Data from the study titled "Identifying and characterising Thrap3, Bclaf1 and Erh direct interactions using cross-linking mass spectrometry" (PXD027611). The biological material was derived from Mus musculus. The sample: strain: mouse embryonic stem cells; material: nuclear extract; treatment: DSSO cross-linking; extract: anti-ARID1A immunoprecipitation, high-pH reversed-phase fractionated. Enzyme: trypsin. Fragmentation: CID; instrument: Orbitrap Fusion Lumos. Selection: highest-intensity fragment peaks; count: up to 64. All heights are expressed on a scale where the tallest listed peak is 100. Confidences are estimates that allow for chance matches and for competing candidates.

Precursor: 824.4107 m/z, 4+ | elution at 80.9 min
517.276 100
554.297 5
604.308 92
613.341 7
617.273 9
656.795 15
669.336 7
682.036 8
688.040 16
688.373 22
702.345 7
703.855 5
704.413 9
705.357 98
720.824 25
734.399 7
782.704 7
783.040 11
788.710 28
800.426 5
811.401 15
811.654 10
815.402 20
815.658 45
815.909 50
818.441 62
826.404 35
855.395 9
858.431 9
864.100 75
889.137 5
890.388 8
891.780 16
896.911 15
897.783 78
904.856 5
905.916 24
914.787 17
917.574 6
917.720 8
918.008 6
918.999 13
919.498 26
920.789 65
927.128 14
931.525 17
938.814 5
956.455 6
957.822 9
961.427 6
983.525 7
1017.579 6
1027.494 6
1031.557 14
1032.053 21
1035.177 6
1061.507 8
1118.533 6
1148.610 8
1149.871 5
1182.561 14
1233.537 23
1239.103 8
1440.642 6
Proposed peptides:
1. FGAMGGGGPSAAGGGTPQPT(-h2o)ATPTLNQLLTSPSSAR (very weak)
2. FGAMGGGGPSAAGGGTPQPTAT(-h2o)PTLNQLLTSPSSAR (very weak)
Neutral mass: 3293.614 Da
Assignments for the first candidate: 517.276 y5 | 554.297 internal PTLNQ | 604.308 y6 | 705.357 y7 | 734.399 y14-NH3 2+ | 800.426 y8-H2O | 818.441 y8 | 890.388 b11 | 918.999 y18 2+ | 919.498 y18 2+ 13C | 931.525 y9 | 961.427 b12 | 1031.557 y20 2+ | 1032.053 y20 2+ 13C | 1233.537 b16 | 1440.642 b18-H2O